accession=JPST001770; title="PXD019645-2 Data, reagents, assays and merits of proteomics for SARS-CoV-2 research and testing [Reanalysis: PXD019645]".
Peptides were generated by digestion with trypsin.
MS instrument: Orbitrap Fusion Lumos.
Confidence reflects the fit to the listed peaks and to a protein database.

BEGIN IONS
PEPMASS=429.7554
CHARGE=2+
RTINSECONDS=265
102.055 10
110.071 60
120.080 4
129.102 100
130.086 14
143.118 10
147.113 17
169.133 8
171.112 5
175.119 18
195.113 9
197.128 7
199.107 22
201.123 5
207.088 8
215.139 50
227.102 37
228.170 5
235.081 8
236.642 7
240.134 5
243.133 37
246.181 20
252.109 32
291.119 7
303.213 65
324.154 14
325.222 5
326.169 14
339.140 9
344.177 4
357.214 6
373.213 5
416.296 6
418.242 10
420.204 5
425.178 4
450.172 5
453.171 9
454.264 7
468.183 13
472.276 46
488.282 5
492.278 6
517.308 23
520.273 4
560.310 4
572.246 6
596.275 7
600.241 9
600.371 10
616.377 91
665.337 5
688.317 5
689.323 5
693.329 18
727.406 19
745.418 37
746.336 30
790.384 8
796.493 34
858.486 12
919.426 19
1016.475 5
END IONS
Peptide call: LEVVDKR [weak, 50%]; alternatively LEAELRK [weak, 40%]; alternatively LEEALRK [very weak, 5%]
More than one sequence is compatible with the scan.
Explained peaks under the best match:
102.055,immonium E
175.119,y1
215.139,a2
243.133,b2
303.213,y2
373.213,y6^2
418.242,y3
517.308,y4
616.377,y5
727.406,y6-18
745.418,y6